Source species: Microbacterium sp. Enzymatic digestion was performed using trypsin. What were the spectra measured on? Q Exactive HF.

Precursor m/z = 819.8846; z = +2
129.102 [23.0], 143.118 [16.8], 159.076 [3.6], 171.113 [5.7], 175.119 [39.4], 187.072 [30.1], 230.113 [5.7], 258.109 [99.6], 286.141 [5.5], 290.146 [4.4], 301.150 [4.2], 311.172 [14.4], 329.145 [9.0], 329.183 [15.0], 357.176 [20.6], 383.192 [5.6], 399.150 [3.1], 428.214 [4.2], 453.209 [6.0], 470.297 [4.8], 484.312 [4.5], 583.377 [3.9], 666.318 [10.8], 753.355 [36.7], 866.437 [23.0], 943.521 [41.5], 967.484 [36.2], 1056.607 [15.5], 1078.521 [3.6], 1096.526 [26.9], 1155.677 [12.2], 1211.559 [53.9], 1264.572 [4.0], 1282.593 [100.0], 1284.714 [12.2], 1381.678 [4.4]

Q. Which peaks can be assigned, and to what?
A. 143.118 -> int(AV-CO), 159.076 -> a2, 171.113 -> int(AV), 175.119 -> y1, 187.072 -> b2, 230.113 -> a3, 258.109 -> b3, 286.141 -> int(DAV), 290.146 -> y2, 301.150 -> int(SNV), 329.183 -> a4, 357.176 -> b4, 428.214 -> b5, 453.209 -> y3, 666.318 -> y5, 753.355 -> y6, 866.437 -> y7, 967.484 -> y8, 1078.521 -> y9-H2O, 1096.526 -> y9, 1211.559 -> y10, 1264.572 -> y11-H2O, 1282.593 -> y11

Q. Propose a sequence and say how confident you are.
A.
* ADAVADETLSNVYDR (99%)
Likely interfering peptide: ILKEVLPESSGVIVR, 2+, precursor 819.99. Ions: 484.312 -> b4, 943.521 -> y9, 1056.607 -> y10, 1155.677 -> y11, 1284.714 -> y12